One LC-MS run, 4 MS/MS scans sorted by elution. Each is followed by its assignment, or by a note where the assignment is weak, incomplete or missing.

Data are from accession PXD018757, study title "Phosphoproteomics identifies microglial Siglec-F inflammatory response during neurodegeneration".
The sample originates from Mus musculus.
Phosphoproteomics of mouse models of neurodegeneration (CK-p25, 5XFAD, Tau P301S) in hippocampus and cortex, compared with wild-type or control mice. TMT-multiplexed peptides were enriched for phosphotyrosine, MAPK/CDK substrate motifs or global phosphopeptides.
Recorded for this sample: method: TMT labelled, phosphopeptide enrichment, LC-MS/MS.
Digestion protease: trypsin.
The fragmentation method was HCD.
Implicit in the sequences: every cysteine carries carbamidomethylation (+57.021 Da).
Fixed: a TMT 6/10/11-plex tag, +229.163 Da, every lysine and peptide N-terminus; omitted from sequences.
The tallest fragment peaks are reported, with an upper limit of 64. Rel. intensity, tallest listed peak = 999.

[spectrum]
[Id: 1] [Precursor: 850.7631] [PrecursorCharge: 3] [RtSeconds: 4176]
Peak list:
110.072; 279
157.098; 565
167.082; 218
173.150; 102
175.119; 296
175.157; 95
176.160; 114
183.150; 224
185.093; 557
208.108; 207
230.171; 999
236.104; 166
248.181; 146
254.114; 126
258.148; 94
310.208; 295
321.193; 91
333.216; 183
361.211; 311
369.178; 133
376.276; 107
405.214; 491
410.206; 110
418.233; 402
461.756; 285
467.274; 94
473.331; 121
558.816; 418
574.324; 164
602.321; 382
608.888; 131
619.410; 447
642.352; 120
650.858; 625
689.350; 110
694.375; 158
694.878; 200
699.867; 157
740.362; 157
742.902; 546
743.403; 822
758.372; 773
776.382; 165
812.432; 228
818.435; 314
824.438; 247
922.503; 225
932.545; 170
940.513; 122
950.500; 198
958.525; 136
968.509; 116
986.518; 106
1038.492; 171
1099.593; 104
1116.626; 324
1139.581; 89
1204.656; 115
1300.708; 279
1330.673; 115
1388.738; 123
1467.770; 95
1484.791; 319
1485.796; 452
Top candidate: MGPSSS[Phospho]PIPSPSPSPTDSKR (0.98)
Modified residues: phosphorylation on S6 | Calculated monoisotopic mass: 2549.2602 Da | Precursor mass error: +2.8 ppm | Backbone bonds with an ion: 11 of 19 | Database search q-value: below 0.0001 | Organism: Mus musculus
Matched peaks: y1+ +R at 175.119, y3+ +SK at 619.410, y3++ at 310.208, y6+ +PTD at 932.545, y8+ +PS at 1116.626, y8++ at 558.816, y10+ +PS at 1300.708, y10++ at 650.858, y11++ +S at 694.375, y12+ +P at 1484.791, y12++ at 742.902, b1+ +M at 361.211, b2+ +G at 418.233, b4+ +PS at 602.321, b5+ +S at 689.350, y8-NH3+ at 1099.593, y12-NH3+ at 1467.770, b6-H3PO4+ at 758.372, b8-H3PO4+ at 968.509, a1+ at 333.216, a4+ at 574.324, int(PS-CO) at 157.098, int(PS-H2O) at 167.082, int(PS) at 185.093, int(PSPS) at 369.178, intact tag at 230.171, y11++ isotope at 694.878, y12++ isotope at 743.403, y12+ isotope at 1485.796

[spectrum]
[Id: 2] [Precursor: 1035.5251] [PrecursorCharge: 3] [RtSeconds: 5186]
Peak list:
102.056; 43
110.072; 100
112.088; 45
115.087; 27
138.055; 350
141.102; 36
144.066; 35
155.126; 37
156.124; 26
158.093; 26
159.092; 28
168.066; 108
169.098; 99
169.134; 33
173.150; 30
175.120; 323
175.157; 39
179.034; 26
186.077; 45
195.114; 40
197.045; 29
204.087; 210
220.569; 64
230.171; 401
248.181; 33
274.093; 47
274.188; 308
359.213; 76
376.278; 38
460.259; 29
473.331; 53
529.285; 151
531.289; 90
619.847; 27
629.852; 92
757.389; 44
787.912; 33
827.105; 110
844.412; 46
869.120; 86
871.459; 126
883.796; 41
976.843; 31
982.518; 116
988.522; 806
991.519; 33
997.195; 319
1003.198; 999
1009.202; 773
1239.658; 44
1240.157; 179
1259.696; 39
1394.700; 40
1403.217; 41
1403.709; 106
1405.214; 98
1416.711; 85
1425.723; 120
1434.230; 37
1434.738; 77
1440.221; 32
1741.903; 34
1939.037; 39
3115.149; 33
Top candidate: ETS[Phospho]PTRGEPVPAWEGKSPEQEVR (0.90)
Modified residues: phosphorylation on S3 | Calculated monoisotopic mass: 3103.5381 Da | Precursor mass error: +4.9 ppm | Backbone bonds with an ion: 10 of 22 | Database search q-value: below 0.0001 | Organism: Mus musculus
Matched peaks: y1+ +R at 175.120, y2+ +V at 274.188, y4+ +QE at 531.289, y6+ +PE at 757.389, y7+ +S at 844.412, y9++ +GK at 629.852, y13+ at 1741.903, y13++ at 871.459, y20++ at 1239.658, b1+ +E at 359.213, b2+ +T at 460.259, y1-NH3+ at 158.093, b3-H3PO4+ at 529.285, E immonium at 102.056, R-NH3 immonium at 112.088, W immonium at 159.092, intact tag at 230.171

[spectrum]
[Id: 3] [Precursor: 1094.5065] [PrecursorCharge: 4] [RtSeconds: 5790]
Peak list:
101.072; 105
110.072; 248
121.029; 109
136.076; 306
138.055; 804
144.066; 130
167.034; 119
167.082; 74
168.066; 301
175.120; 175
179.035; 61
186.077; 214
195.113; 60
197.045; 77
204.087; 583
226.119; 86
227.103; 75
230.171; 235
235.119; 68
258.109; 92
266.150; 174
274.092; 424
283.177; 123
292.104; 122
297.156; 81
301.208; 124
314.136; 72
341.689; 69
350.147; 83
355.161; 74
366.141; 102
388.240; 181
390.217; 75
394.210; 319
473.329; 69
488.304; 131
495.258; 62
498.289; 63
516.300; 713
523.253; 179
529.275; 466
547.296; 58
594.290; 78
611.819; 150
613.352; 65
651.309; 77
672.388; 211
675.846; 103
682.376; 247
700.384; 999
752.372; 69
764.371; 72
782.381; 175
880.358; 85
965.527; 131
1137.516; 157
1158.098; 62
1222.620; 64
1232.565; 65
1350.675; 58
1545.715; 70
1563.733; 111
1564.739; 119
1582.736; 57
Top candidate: ASQPSPPAQEAGYSTLAQSYTPDHPSELPEEPSS[Phospho]PQER (0.70); alternatively ASQPSPPAQEAGYSTLAQSYTPDHPSELPEEPS[Phospho]SPQER (0.20)
The fragments leave the site open.
Organism: Mus musculus
Matched peaks under the best match: y1+ +R at 175.120, y4+ +PQE at 529.275, y7+ +PSS[Phospho] at 880.358, b1+ +A at 301.208, b2+ +S at 388.240, b3+ +Q at 516.300, b4+ +P at 613.352, b5+ +S at 700.384, b8+ +PPA at 965.527, b10+ +QE at 1222.620, y7-H3PO4+ at 782.381, y14-H3PO4+ at 1563.733, b3-H2O+ at 498.289, b5-H2O+ at 682.376, a3+ at 488.304, a5+ at 672.388, int(PP) at 195.113, int(QP) at 226.119, int(PE) at 227.103, int(HP) at 235.119, int(QE) at 258.109, int(PPA) at 266.150, int(PAQ) at 297.156, int(TPD) at 314.136, int(PDH) at 350.147, int(PQE) at 355.161, int(PPAQ) at 394.210, int(PPAQE) at 523.253, int(PPAQEA) at 594.290, Q immonium at 101.072, H immonium at 110.072, Y immonium at 136.076, intact tag at 230.171, y14-H3PO4+ isotope at 1564.739

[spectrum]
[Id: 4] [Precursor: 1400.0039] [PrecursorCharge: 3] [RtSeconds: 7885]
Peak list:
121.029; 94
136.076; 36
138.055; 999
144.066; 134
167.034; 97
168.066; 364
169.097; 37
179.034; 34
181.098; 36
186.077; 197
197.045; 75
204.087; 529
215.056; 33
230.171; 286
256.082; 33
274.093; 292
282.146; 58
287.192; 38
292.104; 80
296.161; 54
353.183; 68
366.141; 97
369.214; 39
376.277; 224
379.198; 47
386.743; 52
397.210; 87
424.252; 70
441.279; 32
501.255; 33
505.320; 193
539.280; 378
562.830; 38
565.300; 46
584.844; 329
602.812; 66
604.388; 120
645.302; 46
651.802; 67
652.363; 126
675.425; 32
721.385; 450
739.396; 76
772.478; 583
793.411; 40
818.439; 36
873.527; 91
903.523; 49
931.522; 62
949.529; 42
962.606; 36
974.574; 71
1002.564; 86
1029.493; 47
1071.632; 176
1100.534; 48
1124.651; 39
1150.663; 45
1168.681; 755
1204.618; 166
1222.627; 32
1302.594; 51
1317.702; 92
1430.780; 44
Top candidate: GHDLS[Phospho]PLASDILTNTSGSM[Oxidation]DEGDDYLPPTTPAVEK (0.95)
Modified residues: phosphorylation on S5 and oxidation on M19 | Calculated monoisotopic mass: 4196.9754 Da | Precursor mass error: +3.4 ppm | Backbone bonds with an ion: 16 of 34 | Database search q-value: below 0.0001 | Organism: Mus musculus
Matched peaks: y1+ +K at 376.277, y2+ +E at 505.320, y3+ +V at 604.388, y4+ +A at 675.425, y5+ +P at 772.478, y5++ at 386.743, y6+ +T at 873.527, y7+ +T at 974.574, y8+ +P at 1071.632, y9+ +P at 1168.681, y9++ at 584.844, b1+ +G at 287.192, b2+ +H at 424.252, b3+ +D at 539.280, b4+ +L at 652.363, b7+ +S[Phospho]PL at 1029.493, b8+ +A at 1100.534, b10+ +SD at 1302.594, b10++ at 651.802, y9-H2O+ at 1150.663, b5-H3PO4+ at 721.385, b6-H3PO4+ at 818.439, b7-H3PO4+ at 931.522, b8-H3PO4+ at 1002.564, b10-H3PO4+ at 1204.618, b10-H3PO4++ at 602.812, b11-H3PO4+ at 1317.702, b12-H3PO4+ at 1430.780, int(PA) at 169.097, int(PPT) at 296.161, int(PLAS) at 369.214, int(PPTT) at 397.210, int(PPTTPA) at 565.300, Y immonium at 136.076, intact tag at 230.171